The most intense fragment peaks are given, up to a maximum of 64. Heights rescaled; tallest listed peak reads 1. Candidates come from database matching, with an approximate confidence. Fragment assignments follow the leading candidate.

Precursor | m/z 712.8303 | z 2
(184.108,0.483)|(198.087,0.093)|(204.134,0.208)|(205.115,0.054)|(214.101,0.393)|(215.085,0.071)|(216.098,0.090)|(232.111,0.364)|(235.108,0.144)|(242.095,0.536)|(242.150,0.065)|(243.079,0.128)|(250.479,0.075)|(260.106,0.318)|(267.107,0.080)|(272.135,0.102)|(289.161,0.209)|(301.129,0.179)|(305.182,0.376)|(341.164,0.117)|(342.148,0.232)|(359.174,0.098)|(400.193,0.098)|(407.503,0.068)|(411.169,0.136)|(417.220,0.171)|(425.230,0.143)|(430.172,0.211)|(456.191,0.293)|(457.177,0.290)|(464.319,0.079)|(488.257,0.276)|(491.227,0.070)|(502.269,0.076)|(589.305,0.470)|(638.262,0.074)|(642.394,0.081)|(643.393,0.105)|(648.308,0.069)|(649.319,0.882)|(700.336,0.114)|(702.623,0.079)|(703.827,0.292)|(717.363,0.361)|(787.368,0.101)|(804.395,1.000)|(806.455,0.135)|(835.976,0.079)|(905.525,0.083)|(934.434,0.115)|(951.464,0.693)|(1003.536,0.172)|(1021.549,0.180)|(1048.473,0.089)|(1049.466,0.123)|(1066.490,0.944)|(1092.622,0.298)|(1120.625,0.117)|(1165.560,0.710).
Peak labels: 198.087 SQ-18 internal, 216.098 SQ internal, 232.111 a2, 235.108 FS internal, 242.095 b2-18, 243.079 b2-17, 260.106 b2, 272.135 y2-17, 289.161 y2, 341.164 b3-18, 342.148 b3-17, 359.174 b3, 400.193 y3-17, 417.220 y3, 456.191 b4-18, 457.177 b4-17, 488.257 y4, 589.305 y5, 700.336 y6-17, 703.827 precursor-18^2+, 717.363 y6, 787.368 y7-17, 804.395 y7, 934.434 y8-17, 951.464 y8, 1048.473 y9-18, 1049.466 y9-17, 1066.490 y9, 1165.560 y10
Shortlist:
#1 QMVDFSQTAQNR | 99%
Calculated mass: 1423.6514 Da | Bonds covered: 9 of 11 | Taxon: Chlorobaculum tepidum | Order not fixed by the main ion series: Q1-M2, N11-R12

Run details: Sample source (organism): Chlorobaculum tepidum TLS. The sample: material: whole cell lysate; time: 40 hours post incubation. Proteolysis: trypsin. Peptides were fragmented with HCD.